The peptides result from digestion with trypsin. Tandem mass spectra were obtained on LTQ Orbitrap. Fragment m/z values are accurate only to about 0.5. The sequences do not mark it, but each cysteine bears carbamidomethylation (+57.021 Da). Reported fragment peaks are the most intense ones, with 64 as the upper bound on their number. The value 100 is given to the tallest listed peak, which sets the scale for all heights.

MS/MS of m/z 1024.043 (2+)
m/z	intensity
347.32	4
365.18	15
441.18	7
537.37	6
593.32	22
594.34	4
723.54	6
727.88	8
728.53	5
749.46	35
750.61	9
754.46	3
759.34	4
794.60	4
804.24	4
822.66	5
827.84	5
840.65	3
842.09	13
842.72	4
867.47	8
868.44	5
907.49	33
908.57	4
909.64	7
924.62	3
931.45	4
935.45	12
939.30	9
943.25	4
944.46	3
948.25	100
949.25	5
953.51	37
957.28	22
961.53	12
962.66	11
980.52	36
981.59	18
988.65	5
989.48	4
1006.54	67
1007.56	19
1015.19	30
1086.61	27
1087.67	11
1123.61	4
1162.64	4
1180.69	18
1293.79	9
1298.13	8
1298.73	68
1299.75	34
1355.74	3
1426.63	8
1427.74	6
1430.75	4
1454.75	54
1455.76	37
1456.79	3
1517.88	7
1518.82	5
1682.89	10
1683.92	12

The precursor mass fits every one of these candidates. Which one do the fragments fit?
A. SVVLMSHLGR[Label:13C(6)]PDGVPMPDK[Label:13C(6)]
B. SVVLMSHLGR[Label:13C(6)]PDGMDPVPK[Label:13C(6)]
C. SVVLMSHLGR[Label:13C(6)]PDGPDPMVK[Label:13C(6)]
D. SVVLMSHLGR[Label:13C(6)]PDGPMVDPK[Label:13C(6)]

Selected: A, SVVLMSHLGR[Label:13C(6)]PDGVPMPDK[Label:13C(6)].

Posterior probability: 99%
Assigned peaks:
347.32,y3-H2O
365.18,y3
593.32,y5
594.34,y5 isotope
727.88,b14++
749.46,y7
750.61,y7 isotope
754.46,b7
759.34,y14++
842.09,b16++
867.47,b8
868.44,b8 isotope
924.62,b9
948.25,b18++
961.53,y9
980.52,y18++
1015.19,prec-H2O++
1086.61,b10
1087.67,b10 isotope
1123.61,y10
1162.64,y11-H2O
1180.69,y11
1293.79,y12
1298.73,b12
1299.75,b12 isotope
1355.74,b13
1430.75,y13
1454.75,b14
1455.76,b14 isotope
1517.88,y14
1518.82,y14 isotope
1682.89,b16
1683.92,b16 isotope